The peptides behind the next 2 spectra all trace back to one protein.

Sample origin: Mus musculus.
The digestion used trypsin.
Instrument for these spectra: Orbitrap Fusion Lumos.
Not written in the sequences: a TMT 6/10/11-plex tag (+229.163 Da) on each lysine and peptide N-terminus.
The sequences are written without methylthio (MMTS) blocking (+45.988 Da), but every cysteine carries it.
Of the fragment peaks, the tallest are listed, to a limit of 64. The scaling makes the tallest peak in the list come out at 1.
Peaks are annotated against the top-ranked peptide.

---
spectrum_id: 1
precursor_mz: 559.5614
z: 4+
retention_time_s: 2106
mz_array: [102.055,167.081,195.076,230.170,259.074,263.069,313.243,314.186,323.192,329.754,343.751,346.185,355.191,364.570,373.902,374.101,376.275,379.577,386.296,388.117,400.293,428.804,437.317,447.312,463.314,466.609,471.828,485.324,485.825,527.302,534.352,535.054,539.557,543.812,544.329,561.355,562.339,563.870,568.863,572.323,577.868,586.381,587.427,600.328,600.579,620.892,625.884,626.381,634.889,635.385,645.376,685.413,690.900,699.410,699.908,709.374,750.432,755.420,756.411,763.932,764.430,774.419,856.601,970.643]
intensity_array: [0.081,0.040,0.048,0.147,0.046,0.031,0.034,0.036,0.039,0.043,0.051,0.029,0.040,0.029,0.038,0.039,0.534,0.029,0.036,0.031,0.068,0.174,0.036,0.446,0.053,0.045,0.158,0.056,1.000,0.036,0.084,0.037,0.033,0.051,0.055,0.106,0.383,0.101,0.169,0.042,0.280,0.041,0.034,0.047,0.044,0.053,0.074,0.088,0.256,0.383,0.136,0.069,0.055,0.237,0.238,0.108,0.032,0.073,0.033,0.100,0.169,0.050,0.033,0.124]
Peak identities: y1 +K 376.275, y2 +A 447.312, y3 +N(deam) 562.339, y4 +M(ox) 709.374, y4²⁺ 355.191, b1 +K 587.427, b2²⁺ +V 343.751, b3²⁺ +L 400.293, b4 +G 856.601, b4²⁺ 428.804, b5 +N 970.643, b5²⁺ 485.825, b6²⁺ +P 534.352, b7²⁺ +S 577.868, b8²⁺ +N 634.889, b9²⁺ +E 699.410, b10²⁺ +E 763.932, y3-H2O 544.329, y4-CH4SO 645.376, y4-CH4SO²⁺ 323.192, y5-CH4SO 774.419, b7-H2O²⁺ 568.863, b8-H2O²⁺ 625.884, b8-NH3²⁺ 626.381, b9-NH3²⁺ 690.900, b10-NH3²⁺ 755.420, internal-M(ox)N(deam) 263.069, immonium E 102.055, cleaved tag 230.170, b8²⁺ M+1 635.385, b9²⁺ M+1 699.908, b10²⁺ M+1 764.430
Interpretation: KVLGNPSNEEM(ox)N(deam)AK (almost certain, 98%)

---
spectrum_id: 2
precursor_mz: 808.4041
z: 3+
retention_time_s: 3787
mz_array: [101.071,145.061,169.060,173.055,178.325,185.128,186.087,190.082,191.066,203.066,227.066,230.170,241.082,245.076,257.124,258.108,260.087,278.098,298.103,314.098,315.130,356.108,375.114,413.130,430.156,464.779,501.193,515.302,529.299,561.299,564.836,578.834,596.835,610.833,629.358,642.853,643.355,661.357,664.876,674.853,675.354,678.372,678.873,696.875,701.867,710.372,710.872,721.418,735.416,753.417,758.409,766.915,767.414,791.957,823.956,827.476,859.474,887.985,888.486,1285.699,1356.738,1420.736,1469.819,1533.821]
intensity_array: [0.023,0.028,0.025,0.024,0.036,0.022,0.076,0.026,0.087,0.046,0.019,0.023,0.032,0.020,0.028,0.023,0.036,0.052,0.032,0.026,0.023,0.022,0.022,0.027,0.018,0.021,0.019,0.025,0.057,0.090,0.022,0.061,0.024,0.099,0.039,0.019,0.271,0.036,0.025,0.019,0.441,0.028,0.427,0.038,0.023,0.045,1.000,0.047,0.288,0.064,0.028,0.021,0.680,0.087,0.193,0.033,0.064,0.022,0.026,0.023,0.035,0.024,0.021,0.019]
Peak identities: y2 +NG 190.082, b5²⁺ 561.299, b6²⁺ +V 610.833, b7²⁺ +E 675.354, b8 +A 1420.736, b8²⁺ 710.872, b9 +L 1533.821, b9²⁺ 767.414, b10²⁺ +L 823.956, b11²⁺ +A 859.474, b12²⁺ +G 887.985, y2-NH3 173.055, y3-NH3 260.087, y4-NH3 375.114, b7-CH4SO 1285.699, b8-CH4SO 1356.738, b8-H2O²⁺ 701.867, b9-CH4SO 1469.819, b9-H2O²⁺ 758.409, internal-AL 185.128, internal-GQ 186.087, internal-DS 203.066, internal-ED-H2O 227.066, internal-ED 245.076, internal-AGQ 257.124, internal-QE 258.108, internal-GQE 315.130, internal-GQED 430.156, immonium Q 101.071, cleaved tag 230.170, b12²⁺ M+1 888.486
Interpretation: M(ox)KEEEVEALLAGQEDSNG (almost certain, 99%)

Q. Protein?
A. Myosin light chain 1/3, skeletal muscle isoform (Myl1, P05977).

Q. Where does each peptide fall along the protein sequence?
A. KVLGNPSNEEMNAK (87-100), MKEEEVEALLAGQEDSNG (157-174).

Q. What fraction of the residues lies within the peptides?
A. Sequence coverage is 17% (32 of 188 residues).